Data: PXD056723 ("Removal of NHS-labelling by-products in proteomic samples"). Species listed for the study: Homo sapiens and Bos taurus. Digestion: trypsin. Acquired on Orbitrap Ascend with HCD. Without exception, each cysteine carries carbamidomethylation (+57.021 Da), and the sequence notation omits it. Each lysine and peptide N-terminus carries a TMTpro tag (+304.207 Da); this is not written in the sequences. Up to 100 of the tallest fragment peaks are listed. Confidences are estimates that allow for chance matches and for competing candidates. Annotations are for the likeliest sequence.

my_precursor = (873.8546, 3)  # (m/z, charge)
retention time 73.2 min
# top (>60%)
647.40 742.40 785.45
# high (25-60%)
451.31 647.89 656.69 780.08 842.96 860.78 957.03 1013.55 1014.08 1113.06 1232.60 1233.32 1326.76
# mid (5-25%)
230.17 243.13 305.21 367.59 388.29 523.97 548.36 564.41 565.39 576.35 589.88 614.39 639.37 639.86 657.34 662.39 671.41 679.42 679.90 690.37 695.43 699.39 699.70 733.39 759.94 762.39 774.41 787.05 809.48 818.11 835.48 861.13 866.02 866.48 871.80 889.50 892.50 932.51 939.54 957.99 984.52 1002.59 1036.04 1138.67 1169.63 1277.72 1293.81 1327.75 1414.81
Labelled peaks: 451.31 (y1); 614.39 (y2); 671.41 (y3); 889.50 (y5); 1002.59 (y6); 1326.76 (y9); 589.88 (b5++); 1293.81 (b6); 647.40 (b6++); 759.94 (b8++); 809.48 (b9++); 866.02 (b10++); 305.21 (whole tag)
Call: SQLLKDPQVLFAGYK - 0.99
Molecular formula: C104[13C]21H202N22[15N]6O31
Monoisotopic mass: 2618.5617 Da
Explained intensity: 22%
Backbone bonds with an ion: 8 of 14
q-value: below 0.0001
Measured neutral mass: 2618.542 Da
Order taken from the database: S1-K5, P7-Q8, F11-A12